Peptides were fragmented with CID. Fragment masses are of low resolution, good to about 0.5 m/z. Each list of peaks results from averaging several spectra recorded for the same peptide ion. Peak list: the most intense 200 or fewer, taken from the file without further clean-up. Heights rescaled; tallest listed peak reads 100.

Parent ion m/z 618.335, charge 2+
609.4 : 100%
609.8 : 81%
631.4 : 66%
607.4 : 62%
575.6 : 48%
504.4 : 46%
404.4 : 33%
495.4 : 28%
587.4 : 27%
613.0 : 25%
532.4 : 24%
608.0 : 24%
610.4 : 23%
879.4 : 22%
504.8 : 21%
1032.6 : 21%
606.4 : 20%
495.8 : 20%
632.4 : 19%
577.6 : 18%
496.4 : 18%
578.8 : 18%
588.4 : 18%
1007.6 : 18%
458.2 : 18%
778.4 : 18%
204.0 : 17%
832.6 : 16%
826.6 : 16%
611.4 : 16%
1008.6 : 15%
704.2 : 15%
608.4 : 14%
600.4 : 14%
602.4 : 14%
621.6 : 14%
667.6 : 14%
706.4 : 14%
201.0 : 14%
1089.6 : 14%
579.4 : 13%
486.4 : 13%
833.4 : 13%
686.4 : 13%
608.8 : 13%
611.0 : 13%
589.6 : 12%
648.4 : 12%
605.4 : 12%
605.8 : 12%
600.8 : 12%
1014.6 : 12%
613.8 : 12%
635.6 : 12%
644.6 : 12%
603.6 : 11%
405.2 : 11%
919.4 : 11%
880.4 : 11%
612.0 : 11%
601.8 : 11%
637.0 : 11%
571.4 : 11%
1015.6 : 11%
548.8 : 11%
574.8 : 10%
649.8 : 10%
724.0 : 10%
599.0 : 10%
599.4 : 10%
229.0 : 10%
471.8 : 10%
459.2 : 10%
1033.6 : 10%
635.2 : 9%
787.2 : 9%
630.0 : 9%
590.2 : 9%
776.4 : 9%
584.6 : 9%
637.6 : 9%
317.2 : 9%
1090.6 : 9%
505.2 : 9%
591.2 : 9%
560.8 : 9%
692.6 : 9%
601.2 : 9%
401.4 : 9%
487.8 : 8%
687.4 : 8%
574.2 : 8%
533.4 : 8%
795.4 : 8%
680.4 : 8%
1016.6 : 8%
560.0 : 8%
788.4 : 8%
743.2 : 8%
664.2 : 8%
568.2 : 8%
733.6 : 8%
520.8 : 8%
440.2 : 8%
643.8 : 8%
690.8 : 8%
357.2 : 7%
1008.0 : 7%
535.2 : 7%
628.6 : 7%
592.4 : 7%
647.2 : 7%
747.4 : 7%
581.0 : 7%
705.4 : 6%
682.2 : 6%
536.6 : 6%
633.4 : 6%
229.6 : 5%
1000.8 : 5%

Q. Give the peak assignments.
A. 317.2 (y3), 404.4 (y4), 532.4 (y5), 631.4 (y6), 778.4 (y7), 1007.6 (y9), 504.4 (y9++), 357.2 (b3), 458.2 (b4), 605.4 (b5), 919.4 (b8), 1032.6 (b9), 1089.6 (b10), 686.4 (b6-H2O), 1014.6 (b9-H2O), 609.4 (precursor-H2O++), 405.2 (y4 isotope), 533.4 (y5 isotope), 632.4 (y6 isotope), 1033.6 (b9 isotope), 1090.6 (b10 isotope)

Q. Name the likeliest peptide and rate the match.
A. {"DIQTFVQSIGK": "firm, 99%"}